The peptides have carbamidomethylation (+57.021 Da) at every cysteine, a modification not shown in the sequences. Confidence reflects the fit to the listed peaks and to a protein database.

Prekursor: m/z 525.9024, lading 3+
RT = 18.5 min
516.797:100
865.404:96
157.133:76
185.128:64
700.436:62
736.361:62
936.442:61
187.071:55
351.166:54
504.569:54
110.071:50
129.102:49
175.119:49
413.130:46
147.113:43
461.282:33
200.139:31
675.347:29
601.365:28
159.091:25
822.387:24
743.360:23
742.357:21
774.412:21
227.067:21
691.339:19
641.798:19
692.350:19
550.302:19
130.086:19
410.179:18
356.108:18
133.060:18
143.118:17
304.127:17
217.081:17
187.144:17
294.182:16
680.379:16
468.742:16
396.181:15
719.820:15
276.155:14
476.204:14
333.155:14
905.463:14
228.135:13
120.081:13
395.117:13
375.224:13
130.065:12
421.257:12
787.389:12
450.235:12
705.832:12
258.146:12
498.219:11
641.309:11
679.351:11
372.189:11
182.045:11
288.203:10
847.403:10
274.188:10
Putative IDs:
1. M[Oxidation]EQEHMVNWVEK 55%
2. MEQEHM[Oxidation]VNWVEK 40%
Positional isomers that this scan does not fully resolve.
Measured neutral mass: 1574.685 Da
Fragment annotation, assuming the first:
ion	m/z
Imm-H	110.071
y1-H2O	129.102
y1-NH3	130.086
y1	147.113
Imm-W	159.091
y2-H2O	258.146
y2	276.155
y3	375.224
prec-CH4SO 3+	504.569
y10-H2O 2+	641.309
y10-NH3 2+	641.798
y5	675.347
y11-H2O 2+	705.832
y6	774.412
Another precursor seems to contribute: LAEGEEFVR (2+), giving y1 175.119, b2 185.128, y2 274.188, y3 421.257, y4 550.302, y6 736.361, y7 865.404, y8 936.442

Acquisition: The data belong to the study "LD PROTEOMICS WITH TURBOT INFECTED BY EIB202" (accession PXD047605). The origin of the sample is Scophthalmus maximus. Sample conditions: material: liver lipid droplets; time: 48 hours post-injection; treatment: PBS injection (control). Protein cleavage by trypsin. For these measurements the instrument was Q Exactive HF and fragmentation was done by HCD.